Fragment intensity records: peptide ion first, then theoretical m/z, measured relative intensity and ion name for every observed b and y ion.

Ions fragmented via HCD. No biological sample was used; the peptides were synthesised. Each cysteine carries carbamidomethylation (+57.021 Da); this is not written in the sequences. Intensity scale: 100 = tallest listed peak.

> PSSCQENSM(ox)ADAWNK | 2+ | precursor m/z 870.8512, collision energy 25
<pre>
518.272 [100] = y4
261.156 [92] = y2
447.235 [68] = y3
1052.447 [68] = y9
1223.430 [64] = b11
938.404 [55] = y8
778.809 [47] = y13²⁺
689.256 [45] = b6
1181.489 [45] = y10
633.299 [42] = y5
704.336 [38] = y6
1294.467 [38] = b12
560.213 [32] = b5
803.299 [30] = b7
1309.548 [30] = y11
1480.547 [28] = b13
822.325 [26] = y14²⁺
1556.610 [26] = y13
432.155 [25] = b4
851.372 [25] = y7
147.113 [21] = y1
185.092 [19] = b2
735.293 [19] = y12²⁺
1108.403 [17] = b10
1469.578 [17] = y12
1594.590 [17] = b14
272.124 [13] = b3
890.331 [13] = b8
1037.366 [13] = b9
1643.642 [8] = y14
655.278 [2] = y11²⁺
</pre>

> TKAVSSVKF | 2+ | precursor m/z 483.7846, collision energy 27
<pre>
737.419 [100] = y7
230.150 [36] = b2
673.388 [24] = b7
567.314 [22] = y5
666.382 [22] = y6
294.181 [21] = y2
433.261 [13] = y8²⁺
301.187 [11] = b3
400.255 [10] = b4
166.086 [9] = y1
801.483 [7] = b8
574.320 [5] = b6
393.250 [3] = y3
401.245 [3] = b8²⁺
480.282 [3] = y4
487.287 [3] = b5
865.514 [1] = y8
</pre>

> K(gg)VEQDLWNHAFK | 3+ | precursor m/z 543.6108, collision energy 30
<pre>
802.399 [100] = y6
714.342 [78] = b5
616.320 [75] = y5
644.309 [69] = y10²⁺
147.113 [53] = y1
458.245 [53] = y7²⁺
827.426 [46] = b6
693.844 [35] = y11²⁺
401.703 [33] = y6²⁺
1030.510 [27] = y8
294.181 [26] = y2
342.214 [25] = b2
365.218 [24] = y3
502.277 [24] = y4
599.315 [23] = b4
915.484 [22] = y7
632.807 [16] = b9²⁺
579.788 [15] = y9²⁺
471.256 [14] = b3
515.759 [14] = y8²⁺
668.326 [10] = b10²⁺
741.860 [9] = b11²⁺
1287.612 [8] = y10
236.132 [7] = b3²⁺
</pre>

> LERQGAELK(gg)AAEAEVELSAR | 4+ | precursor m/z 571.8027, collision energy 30
<pre>
575.315 [100] = y5
446.272 [72] = y4
333.188 [51] = y3
674.383 [45] = y6
805.910 [37] = b14²⁺
897.479 [29] = b8
784.395 [27] = b7
741.389 [23] = b13²⁺
705.870 [17] = b12²⁺
655.352 [12] = b6
803.426 [10] = y7
855.444 [10] = b15²⁺
246.156 [9] = y2
605.831 [9] = b10²⁺
570.312 [8] = b9²⁺
175.119 [7] = y1
641.349 [7] = b11²⁺
337.695 [6] = y6²⁺
392.701 [6] = b7²⁺
874.463 [6] = y8
243.134 [5] = b2
1139.617 [5] = b9
399.235 [4] = b3
527.294 [4] = b4
584.315 [4] = b5
223.640 [3] = y4²⁺
449.243 [3] = b8²⁺
694.362 [3] = y12²⁺
919.966 [3] = b16²⁺
1210.654 [3] = b10
328.180 [2] = b6²⁺
494.595 [2] = b13³⁺
537.609 [2] = b14³⁺
724.373 [2] = y19³⁺
1003.505 [2] = y9
1074.543 [2] = y10
1145.580 [2] = y11
1281.691 [2] = b11
</pre>

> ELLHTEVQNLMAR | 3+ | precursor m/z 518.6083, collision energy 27
<pre>
604.324 [100] = y5
377.197 [91] = y3
490.281 [40] = y4
246.156 [31] = y2
822.436 [29] = b7
723.367 [23] = b6
732.382 [21] = y6
950.494 [12] = b8
1064.537 [11] = b9
175.119 [10] = y1
532.772 [8] = b9²⁺
366.695 [6] = y6²⁺
475.751 [6] = b8²⁺
656.346 [6] = y11²⁺
243.134 [4] = b2
362.187 [4] = b6²⁺
493.277 [4] = b4
245.644 [3] = y4²⁺
411.721 [3] = b7²⁺
589.314 [3] = b10²⁺
594.325 [3] = b5
599.803 [3] = y10²⁺
1061.541 [3] = y9
416.229 [2] = y7²⁺
831.451 [2] = y7
531.274 [1] = y9²⁺
</pre>

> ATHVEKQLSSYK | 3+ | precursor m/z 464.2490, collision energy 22
<pre>
609.828 [100] = y10²⁺
541.298 [67] = y9²⁺
484.240 [54] = y4
597.324 [52] = y5
666.357 [27] = b6
310.151 [21] = b3
363.195 [21] = y6²⁺
454.253 [21] = b8²⁺
491.764 [21] = y8²⁺
538.262 [21] = b5
397.711 [19] = b7²⁺
173.092 [17] = b2
725.383 [17] = y6
409.219 [15] = b4
660.351 [13] = y11²⁺
147.113 [12] = y1
397.208 [12] = y3
622.817 [10] = b11²⁺
333.682 [4] = b6²⁺
</pre>

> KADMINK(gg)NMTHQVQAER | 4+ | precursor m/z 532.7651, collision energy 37
<pre>
602.326 [100] = y5
730.384 [91] = y6
503.257 [66] = y4
434.225 [53] = y7²⁺
175.119 [48] = y1
968.491 [48] = y8
867.443 [47] = y7
375.199 [46] = y3
607.291 [34] = y10²⁺
484.749 [30] = y8²⁺
559.291 [29] = b5
315.166 [28] = b3
446.207 [27] = b4
550.269 [26] = y9²⁺
728.360 [21] = y11²⁺
673.334 [20] = b6
785.381 [14] = y12²⁺
585.287 [13] = b14³⁺
1213.574 [13] = y10
200.139 [12] = b2
304.162 [11] = y2
367.182 [10] = y9³⁺
</pre>